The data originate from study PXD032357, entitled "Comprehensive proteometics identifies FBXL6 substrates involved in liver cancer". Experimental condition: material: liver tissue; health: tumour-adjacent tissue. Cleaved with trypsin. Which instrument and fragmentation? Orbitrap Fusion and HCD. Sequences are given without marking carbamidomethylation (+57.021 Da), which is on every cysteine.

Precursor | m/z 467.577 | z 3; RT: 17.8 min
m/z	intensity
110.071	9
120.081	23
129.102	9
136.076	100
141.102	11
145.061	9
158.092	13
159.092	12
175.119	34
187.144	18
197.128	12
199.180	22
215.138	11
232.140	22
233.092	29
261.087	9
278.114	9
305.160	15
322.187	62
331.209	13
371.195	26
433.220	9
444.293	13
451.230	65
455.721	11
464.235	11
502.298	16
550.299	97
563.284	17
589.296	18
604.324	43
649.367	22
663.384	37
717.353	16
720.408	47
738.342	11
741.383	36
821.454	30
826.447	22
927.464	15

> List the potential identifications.
GSSTK[GG]YLVEFR (confident)

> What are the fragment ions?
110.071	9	none
120.081	23	imm F
129.102	9	none
136.076	100	imm Y
141.102	11	none
145.061	9	b2
158.092	13	y1-NH3
159.092	12	none
175.119	34	y1
187.144	18	none
197.128	12	none
199.180	22	none
215.138	11	none
232.140	22	none
233.092	29	none
261.087	9	none
278.114	9	none
305.160	15	y2-NH3
322.187	62	y2
331.209	13	none
371.195	26	none
433.220	9	y3-H2O
444.293	13	none
451.230	65	y3
455.721	11	none
464.235	11	none
502.298	16	none
550.299	97	y4
563.284	17	none
589.296	18	none
604.324	43	none
649.367	22	none
663.384	37	y5
717.353	16	none
720.408	47	none
738.342	11	b6
741.383	36	none
821.454	30	none
826.447	22	y6
927.464	15	none

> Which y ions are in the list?
y1, y2, y3, y4, y5 and y6.